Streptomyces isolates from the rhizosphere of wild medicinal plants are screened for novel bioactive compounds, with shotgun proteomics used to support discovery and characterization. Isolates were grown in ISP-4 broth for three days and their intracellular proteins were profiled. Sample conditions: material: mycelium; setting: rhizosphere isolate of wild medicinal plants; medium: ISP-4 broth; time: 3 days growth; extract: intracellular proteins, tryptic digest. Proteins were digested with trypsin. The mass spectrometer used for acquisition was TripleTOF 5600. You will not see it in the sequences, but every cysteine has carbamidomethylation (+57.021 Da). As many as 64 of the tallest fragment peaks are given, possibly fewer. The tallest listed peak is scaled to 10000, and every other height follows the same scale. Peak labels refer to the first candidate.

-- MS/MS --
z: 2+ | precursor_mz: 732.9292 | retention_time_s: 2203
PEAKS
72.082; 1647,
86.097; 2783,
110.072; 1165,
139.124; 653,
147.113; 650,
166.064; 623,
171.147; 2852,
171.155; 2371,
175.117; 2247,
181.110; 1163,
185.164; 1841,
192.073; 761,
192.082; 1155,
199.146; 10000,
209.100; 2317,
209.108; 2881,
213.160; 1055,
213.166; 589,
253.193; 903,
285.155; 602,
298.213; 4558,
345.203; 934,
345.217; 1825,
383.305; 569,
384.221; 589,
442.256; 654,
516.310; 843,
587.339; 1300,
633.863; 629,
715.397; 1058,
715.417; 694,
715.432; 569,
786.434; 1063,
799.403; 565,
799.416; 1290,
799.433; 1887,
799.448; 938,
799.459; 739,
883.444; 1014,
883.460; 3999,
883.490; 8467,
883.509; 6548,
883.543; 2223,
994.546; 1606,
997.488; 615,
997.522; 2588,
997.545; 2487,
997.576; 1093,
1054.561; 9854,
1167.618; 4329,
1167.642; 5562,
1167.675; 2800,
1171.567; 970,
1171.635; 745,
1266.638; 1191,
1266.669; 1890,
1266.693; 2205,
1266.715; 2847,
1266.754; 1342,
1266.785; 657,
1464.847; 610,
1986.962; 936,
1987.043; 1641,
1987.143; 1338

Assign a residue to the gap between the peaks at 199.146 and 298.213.
Delta = 99.067; match: valine (V) (residue mass 99.068).

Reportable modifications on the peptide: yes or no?
No, none.

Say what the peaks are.
- y1, 175.117
- y4, 516.310
- y6, 715.417
- y7, 786.434
- y8, 883.509
- y8(2+), 442.256
- y9, 997.545
- y10, 1054.561
- y11, 1167.642
- y12, 1266.715
- y12(2+), 633.863
- b2, 199.146
- b3, 298.213
- a2, 171.147
- prec, 1464.847
- internal VI-CO, 185.164
- internal VI, 213.160
- internal IGN, 285.155
- immonium V, 72.082
- immonium L/I, 86.097

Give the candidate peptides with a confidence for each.
VVVIGNPAQALLDR (prob. 0.99)